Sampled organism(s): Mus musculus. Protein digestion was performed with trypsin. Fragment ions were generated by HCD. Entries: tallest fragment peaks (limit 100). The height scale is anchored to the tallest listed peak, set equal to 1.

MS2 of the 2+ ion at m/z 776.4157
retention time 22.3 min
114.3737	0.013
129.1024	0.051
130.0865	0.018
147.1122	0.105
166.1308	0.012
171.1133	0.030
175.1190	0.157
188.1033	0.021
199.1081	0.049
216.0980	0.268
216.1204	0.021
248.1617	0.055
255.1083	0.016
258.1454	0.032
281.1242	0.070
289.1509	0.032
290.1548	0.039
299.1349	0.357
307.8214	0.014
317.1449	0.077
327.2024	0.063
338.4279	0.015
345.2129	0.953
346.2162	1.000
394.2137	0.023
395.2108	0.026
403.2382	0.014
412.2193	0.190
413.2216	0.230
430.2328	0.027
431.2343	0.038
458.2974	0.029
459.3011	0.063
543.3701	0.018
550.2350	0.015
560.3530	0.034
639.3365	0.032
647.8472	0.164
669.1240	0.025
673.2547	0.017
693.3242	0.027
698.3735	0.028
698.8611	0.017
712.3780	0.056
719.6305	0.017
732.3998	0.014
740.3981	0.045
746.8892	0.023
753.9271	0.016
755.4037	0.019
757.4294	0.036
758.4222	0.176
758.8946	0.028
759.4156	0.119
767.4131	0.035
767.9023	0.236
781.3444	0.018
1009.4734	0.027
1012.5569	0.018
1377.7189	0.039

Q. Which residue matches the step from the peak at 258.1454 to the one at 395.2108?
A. A gap of 137.0654 fits histidine (H), residue mass 137.0589.

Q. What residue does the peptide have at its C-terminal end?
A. R, arginine.

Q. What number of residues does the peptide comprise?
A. 12 residues in total.

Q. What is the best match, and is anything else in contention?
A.
  KEHQEEVEVLRR (99%)

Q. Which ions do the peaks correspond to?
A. 175.12: y1, 258.15: b2, 395.21: b3, 543.37: y4, 639.34: y10-NH3^2, 647.85: y10^2, 712.38: y11^2, 767.41: precursor-H2O^2, 767.90: precursor-NH3^2, 781.34: b6, 1009.47: b8, 1012.56: y8-NH3, 1377.72: b11